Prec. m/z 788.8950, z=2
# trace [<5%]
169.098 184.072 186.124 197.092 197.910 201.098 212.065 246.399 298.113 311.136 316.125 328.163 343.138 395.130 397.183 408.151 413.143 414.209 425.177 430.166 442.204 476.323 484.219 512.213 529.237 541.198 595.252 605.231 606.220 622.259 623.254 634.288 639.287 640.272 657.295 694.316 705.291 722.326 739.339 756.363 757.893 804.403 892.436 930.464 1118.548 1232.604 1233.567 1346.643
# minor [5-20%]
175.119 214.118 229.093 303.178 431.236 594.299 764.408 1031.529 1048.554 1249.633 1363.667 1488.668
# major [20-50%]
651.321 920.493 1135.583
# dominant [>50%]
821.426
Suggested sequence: VNNNSQVGLGYQQR
Match probability: 99%
PTMs: none
Precursor mass error: +0.1 ppm
Share of listed intensity explained: 83%
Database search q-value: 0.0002
Observed mass: 1575.775 Da
Order not fixed by the main ion series: V1-N2
Peak labels: y7 821.43 | y8 920.49 | y5 651.32 | y10 1135.58 | y9 1048.55 | b2 214.12 | int. NN 229.09 | y11 1249.63 | y6 764.41 | y1 175.12 | y3 431.24 | y4 594.30 | y12 1363.67 | y2 303.18 | y9-17 1031.53 | y7-17 804.40 | b3 328.16 | b2-17 197.09 | y3-17 414.21 | b6-17 640.27 | b6 657.30 | y12-17 1346.64 | b5 529.24 | int. NNNS 430.17 | b3-17 311.14 | int. NNN 343.14 | y11-17 1232.60 | b5-17 512.21 | int. NN-28 201.10 | b4-17 425.18 | b4 442.20 | b7-17 739.34 | b6-18 639.29 | int. NNS-18 298.11 | a2 186.12 | int. NNS 316.13 | b7 756.36

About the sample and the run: enzyme=trypsin. Acquisition was done on Q Exactive HF.